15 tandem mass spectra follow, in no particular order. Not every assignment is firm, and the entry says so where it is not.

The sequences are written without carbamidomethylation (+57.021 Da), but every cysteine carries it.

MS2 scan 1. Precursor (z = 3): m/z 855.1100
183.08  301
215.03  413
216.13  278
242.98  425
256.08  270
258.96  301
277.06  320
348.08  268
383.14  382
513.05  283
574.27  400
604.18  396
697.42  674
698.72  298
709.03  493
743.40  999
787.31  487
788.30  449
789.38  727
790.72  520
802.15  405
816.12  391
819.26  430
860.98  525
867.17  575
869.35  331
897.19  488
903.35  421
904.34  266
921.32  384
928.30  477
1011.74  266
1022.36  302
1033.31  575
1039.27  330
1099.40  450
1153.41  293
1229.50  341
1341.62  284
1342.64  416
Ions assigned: a2 215.03, b2 242.98, y6 787.31, b13 2+ 789.38, y9 1099.40, y11 1341.62
Call: LEEFLQNNPHLELQALEEQLR [low, 50%]

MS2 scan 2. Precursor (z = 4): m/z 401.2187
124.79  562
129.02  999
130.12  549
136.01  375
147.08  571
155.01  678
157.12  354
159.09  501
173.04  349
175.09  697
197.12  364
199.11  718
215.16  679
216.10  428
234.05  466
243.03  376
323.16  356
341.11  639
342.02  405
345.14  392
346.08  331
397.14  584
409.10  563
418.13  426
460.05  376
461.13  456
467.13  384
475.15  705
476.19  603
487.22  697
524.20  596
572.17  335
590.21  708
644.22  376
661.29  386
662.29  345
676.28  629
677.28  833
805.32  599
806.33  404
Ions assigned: y1-H2O 129.02, imm Y 136.01, y1 147.08, a2 173.04, y2 234.05, y3 397.14, y8 2+ 467.13, y9 2+ 524.20, y7 805.32, y7 iso1 806.33
Call: EAILEIKGDHVYSK [moderate, 80%]

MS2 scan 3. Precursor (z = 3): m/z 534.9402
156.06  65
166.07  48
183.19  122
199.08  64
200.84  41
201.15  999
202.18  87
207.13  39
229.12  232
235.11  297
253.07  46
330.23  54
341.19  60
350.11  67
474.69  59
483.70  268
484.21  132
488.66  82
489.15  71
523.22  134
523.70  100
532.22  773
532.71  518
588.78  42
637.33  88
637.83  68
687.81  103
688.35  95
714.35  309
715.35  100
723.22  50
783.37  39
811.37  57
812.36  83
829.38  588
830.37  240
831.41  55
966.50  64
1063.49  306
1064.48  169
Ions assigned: no assignments
Call: no reliable match

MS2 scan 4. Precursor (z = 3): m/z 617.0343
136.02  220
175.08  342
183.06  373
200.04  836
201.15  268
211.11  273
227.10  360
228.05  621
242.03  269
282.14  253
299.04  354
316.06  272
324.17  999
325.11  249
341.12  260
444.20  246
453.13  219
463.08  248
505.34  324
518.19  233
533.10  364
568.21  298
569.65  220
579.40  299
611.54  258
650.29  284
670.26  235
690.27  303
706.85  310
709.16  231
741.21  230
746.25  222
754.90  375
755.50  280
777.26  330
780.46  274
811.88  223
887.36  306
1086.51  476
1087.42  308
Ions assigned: a2 200.04, b2-NH3 211.11, b2 228.05, y2-H2O 242.03, b3-NH3 324.17, b3 341.12, y8 2+ 444.20, y16 3+ 579.40, y12 2+ 650.29, y13 2+ 706.85, y14 2+ 754.90, y15 2+ 811.88, y8 887.36, y10 1086.51, y10 iso1 1087.42
Call: NLIPILVAQGNKQEALK [high, 90%]

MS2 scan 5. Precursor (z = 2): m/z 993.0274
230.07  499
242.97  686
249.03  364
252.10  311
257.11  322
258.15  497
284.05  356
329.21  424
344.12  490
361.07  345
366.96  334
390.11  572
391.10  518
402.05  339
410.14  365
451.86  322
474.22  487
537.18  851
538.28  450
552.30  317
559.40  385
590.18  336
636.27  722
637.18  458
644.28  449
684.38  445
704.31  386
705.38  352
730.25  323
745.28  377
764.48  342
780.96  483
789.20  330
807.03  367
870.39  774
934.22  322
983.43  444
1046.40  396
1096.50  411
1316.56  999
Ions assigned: no assignments
Call: unknown

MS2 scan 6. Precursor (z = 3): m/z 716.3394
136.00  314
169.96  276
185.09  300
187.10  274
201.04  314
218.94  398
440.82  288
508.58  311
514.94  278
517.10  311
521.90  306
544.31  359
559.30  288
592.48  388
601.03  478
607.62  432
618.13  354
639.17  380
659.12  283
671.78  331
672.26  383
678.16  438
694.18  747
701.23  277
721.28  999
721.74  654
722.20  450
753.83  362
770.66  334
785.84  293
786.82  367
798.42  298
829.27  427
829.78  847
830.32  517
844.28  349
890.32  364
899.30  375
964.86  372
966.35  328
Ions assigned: no assignments
Call: no confident match

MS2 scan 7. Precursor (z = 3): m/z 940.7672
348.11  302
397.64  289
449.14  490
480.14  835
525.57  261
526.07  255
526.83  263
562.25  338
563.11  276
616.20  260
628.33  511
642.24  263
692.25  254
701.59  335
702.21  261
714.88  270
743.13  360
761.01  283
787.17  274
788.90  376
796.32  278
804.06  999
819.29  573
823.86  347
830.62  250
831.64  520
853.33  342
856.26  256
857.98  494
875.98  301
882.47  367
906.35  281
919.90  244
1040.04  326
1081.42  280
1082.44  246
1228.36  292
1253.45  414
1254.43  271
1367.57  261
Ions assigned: b3 348.11, b4 449.14, y7-NH3 787.17, y7 804.06, y12 1367.57
Call: VTFTPETDFSGPSSISYTVADDNNQK [low, 45%]

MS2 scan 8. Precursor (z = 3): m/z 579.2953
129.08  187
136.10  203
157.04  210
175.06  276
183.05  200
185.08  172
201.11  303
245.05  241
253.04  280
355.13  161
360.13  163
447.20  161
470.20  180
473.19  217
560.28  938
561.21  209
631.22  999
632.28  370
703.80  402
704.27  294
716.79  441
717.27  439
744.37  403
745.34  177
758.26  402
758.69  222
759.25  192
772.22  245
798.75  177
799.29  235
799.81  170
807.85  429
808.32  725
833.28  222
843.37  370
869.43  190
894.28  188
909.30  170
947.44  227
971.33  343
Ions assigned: no assignments
Call: none found

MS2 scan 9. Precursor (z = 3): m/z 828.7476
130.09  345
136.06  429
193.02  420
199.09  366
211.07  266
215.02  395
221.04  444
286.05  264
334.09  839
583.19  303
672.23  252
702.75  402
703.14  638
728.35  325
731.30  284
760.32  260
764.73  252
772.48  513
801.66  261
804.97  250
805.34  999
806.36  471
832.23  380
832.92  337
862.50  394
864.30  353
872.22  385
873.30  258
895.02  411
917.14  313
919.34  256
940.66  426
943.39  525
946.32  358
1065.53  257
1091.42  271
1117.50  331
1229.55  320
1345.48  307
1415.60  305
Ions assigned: no assignments
Call: unidentified

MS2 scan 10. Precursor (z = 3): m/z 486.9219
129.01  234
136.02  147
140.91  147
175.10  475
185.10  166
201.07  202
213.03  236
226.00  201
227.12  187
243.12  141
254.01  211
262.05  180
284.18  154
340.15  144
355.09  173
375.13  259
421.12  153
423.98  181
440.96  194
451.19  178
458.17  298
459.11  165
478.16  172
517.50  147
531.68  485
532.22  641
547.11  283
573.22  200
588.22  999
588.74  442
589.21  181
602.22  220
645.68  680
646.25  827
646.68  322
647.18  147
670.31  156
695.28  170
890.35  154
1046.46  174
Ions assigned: y1 175.10, b3 284.18, y9 3+ or y6-H2O 2+ 355.09, y4 458.17, y9 2+ 532.22, y10 2+ 588.22, y11 2+ 646.25
Call: APDIGFMLRPGER [high, 90%]

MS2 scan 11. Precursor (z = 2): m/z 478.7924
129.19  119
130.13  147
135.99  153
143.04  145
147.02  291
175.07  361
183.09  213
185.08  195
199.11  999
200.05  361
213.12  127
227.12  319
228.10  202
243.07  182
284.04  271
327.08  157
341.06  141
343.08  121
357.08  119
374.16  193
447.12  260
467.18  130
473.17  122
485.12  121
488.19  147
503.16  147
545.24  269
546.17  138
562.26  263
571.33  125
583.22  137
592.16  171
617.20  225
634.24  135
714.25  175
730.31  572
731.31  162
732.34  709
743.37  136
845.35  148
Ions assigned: y1 147.02, a2 199.11, b2 227.12, y3-NH3 357.08, y3 374.16, y4 488.19, b5 583.22, y5 617.20, y6 730.31, y6 iso1 731.31
Call: LILENQVK [high, 90%]

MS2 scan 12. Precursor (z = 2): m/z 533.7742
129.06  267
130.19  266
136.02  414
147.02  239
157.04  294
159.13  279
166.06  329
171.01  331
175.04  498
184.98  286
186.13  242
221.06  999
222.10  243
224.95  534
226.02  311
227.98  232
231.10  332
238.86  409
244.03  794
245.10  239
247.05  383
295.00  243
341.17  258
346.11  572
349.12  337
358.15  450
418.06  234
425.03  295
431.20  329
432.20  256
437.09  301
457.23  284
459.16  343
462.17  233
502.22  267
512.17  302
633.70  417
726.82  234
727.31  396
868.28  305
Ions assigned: y1-H2O 129.06, y1 147.02, a2 221.06, b2-H2O 231.10, y3 349.12, y4 462.17
Call: FTEINISDK [low, 55%]

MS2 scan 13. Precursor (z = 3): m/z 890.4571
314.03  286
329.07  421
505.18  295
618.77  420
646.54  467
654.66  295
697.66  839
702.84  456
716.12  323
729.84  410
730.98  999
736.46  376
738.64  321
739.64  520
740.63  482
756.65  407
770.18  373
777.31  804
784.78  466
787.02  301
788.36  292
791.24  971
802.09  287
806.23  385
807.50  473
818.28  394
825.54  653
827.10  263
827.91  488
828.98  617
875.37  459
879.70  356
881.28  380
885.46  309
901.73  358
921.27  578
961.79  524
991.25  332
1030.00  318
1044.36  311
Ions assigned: no assignments
Call: unknown

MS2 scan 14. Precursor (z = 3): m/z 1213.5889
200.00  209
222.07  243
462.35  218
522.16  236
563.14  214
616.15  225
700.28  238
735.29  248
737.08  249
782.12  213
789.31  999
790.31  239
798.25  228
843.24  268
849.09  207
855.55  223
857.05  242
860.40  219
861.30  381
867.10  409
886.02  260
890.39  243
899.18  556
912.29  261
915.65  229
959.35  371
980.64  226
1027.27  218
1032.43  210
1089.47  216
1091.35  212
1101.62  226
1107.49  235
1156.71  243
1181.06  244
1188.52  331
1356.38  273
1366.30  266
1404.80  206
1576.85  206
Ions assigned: no assignments
Call: not identified

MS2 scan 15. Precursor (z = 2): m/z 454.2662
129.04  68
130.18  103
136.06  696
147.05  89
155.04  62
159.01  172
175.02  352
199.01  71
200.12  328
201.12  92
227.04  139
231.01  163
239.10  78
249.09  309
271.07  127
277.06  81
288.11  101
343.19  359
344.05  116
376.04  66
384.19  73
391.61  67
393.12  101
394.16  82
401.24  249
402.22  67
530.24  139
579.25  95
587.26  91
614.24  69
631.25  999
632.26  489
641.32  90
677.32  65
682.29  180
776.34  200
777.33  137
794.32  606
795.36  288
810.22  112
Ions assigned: no assignments
Call: none found

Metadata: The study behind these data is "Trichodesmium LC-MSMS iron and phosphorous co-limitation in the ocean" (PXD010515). This one is from Trichodesmium erythraeum IMS101. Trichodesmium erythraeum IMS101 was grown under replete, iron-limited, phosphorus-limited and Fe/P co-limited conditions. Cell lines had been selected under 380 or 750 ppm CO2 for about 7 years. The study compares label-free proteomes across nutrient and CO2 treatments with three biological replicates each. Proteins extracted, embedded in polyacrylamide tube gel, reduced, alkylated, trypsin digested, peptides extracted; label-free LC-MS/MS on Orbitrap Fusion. Sample conditions: strain: IMS101. enzyme=trypsin. Source instrument: Orbitrap Fusion. Fragment tolerance: 0.5 m/z.